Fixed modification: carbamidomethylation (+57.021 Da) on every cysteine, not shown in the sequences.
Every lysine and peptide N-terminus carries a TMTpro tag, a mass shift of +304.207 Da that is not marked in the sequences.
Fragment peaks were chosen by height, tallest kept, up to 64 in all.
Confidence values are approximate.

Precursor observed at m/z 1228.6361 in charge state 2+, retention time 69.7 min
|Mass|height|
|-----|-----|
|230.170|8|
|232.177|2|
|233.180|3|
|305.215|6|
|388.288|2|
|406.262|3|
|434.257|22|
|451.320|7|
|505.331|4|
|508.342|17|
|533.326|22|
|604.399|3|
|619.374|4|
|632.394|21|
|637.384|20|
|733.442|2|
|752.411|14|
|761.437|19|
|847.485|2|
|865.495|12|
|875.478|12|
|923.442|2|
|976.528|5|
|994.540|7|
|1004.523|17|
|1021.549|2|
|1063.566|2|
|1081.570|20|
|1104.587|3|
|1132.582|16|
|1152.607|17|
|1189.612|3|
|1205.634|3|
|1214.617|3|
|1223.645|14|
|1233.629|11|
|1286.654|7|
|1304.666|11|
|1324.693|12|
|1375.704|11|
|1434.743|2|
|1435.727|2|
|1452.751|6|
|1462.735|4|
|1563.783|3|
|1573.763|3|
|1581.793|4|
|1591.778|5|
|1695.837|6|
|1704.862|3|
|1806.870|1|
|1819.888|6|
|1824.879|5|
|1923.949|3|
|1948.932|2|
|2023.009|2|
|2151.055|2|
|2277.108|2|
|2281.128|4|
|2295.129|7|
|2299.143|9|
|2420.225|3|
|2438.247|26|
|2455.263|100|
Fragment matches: tag ion (305.215); a1 (406.262); b1 (434.257); y1 (451.320); a2 (505.331); y2 (508.342); b2 (533.326); a3 (604.399); y3-H2O (619.374); b3 (632.394); y3 (637.384); a4 (733.442); y4 (752.411); b4 (761.437); y5-H2O (847.485); y5 (865.495); b5 (875.478); y6-H2O (976.528); y6 (994.540); b6 (1004.523); y7-H2O (1063.566); y7 (1081.570); a7 (1104.587); b7 (1132.582); y8 (1152.607); y9-H2O (1205.634); y9 (1223.645); b8 (1233.629); b9-H2O (1286.654); b9 (1304.666); y10 (1324.693); b10 (1375.704); y11-H2O (1434.743); y11-NH3 (1435.727); y11 (1452.751); b11 (1462.735); y12-H2O (1563.783); b12-H2O (1573.763); y12 (1581.793); b12 (1591.778); y13 (1695.837); b13 (1704.862); y14-H2O (1806.870); b14 (1819.888); y14 (1824.879); y15 (1923.949); b15 (1948.932); y16 (2023.009)
Ranked matches:
1. EVVENEQTAASELDEGK | very high
Modifications: only the fixed ones
Monoisotopic mass: 2455.2575 Da
Bonds covered: 16 of 16
Species: Rattus norvegicus
Order not shown by the fragments: none

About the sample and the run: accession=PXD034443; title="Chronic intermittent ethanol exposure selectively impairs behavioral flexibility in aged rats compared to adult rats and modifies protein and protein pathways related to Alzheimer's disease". The sample was obtained from Rattus norvegicus. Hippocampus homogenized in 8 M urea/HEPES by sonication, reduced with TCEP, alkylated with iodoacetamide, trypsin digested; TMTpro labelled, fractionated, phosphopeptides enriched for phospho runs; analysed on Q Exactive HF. Conditions of this sample: material: hippocampus; time: young adult (8 weeks old at start); tmt mix: ethanol gavage and water gavage rats; fraction: 3. Enzymatic digestion was performed using trypsin. MS/MS acquired on Q Exactive HF.